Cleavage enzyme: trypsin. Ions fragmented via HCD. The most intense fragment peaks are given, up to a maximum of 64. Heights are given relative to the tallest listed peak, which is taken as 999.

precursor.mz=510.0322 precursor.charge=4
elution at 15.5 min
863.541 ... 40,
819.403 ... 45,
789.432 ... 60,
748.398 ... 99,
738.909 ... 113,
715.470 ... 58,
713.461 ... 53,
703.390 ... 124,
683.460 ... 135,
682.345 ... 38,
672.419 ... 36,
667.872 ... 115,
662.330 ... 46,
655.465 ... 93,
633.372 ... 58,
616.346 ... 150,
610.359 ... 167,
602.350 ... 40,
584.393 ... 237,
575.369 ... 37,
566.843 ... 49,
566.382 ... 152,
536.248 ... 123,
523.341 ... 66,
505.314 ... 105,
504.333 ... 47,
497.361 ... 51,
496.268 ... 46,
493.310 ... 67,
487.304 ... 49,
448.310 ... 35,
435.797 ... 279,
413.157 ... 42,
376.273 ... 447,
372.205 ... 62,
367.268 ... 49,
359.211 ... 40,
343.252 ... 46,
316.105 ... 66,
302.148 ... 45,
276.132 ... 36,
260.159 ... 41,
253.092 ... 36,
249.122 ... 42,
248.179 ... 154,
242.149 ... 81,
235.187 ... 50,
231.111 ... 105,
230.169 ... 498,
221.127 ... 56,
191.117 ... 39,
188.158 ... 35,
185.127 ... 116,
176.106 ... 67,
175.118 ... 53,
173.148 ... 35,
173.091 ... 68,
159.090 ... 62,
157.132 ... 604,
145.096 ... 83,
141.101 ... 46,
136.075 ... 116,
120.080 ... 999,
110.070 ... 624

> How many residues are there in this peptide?
Residues: 15.

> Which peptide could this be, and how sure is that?
AIGAFTAADSFDHK[TMT6plex]K[TMT6plex]
Estimated probability: 0.99

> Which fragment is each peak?
110.070 [imm H]; 120.080 [imm F]; 145.096 [internal TA-CO]; 157.132 [a2]; 173.091 [internal TA]; 185.127 [b2]; 221.127 [internal FT-CO]; 230.169 [whole tag]; 231.111 [internal FT-H2O]; 242.149 [b3]; 249.122 [internal FT]; 253.092 [internal DH]; 276.132 [internal GAF]; 367.268 [y2 2+]; 376.273 [y1]; 435.797 [y3 2+]; 493.310 [y4 2+]; 566.843 [y5 2+]; 610.359 [y6 2+]; 667.872 [y7 2+]; 703.390 [y8 2+]; 738.909 [y9 2+]; 789.432 [y10 2+]